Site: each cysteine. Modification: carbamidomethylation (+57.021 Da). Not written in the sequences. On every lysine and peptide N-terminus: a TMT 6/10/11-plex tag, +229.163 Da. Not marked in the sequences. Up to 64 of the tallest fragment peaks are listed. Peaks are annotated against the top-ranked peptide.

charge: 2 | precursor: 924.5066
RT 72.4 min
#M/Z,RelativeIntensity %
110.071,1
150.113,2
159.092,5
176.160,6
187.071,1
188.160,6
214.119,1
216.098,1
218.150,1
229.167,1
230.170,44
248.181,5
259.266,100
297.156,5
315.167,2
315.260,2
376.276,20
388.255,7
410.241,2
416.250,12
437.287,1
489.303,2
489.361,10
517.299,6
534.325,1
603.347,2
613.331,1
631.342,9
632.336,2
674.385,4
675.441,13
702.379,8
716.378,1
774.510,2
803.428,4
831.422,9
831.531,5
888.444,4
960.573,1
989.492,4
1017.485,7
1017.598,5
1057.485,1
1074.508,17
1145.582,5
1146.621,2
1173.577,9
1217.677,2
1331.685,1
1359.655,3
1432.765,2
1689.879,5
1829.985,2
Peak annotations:
376.276 → y(1) +K
489.361 → y(2) +I
675.441 → y(3) +W
774.510 → y(4) +V
831.531 → y(5) +G
960.573 → y(6) +E
1017.598 → y(7) +G
1217.677 → y(9) +AE
1432.765 → y(11) +TN
416.250 → b(1) +W
517.299 → b(2) +T
631.342 → b(3) +N
702.379 → b(4) +A
831.422 → b(5) +E
888.444 → b(6) +G
1017.485 → b(7) +E
1074.508 → b(8) +G
1173.577 → b(9) +V
1359.655 → b(10) +W
613.331 → b(3)-H2O
1057.485 → b(8)-NH3
388.255 → a(1)
489.303 → a(2)
603.347 → a(3)
674.385 → a(4)
803.428 → a(5)
989.492 → a(7)
1145.582 → a(9)
187.071 → int(EG)
216.098 → int(TN)
159.092 → immonium W
230.170 → intact tag
Ranked matches:
1. WTNAEGEGVWIK, near certain
PTMs: only the fixed ones
Elemental formula: C80[13C]8H132N18[15N]2O23
Calculated monoisotopic mass: 1846.9983 Da
Mass error: +0.2 ppm
Matched intensity: 60%
Organism: Bacillus subtilis

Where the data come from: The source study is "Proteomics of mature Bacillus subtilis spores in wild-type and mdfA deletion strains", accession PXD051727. Taxon: Bacillus subtilis PY79. Sample conditions: strain: PY79; material: mature spores; extract: high pH reversed-phase peptide fraction; fraction: 5. Peptides were produced with trypsin as the protease. Instrument for these spectra: Orbitrap Fusion.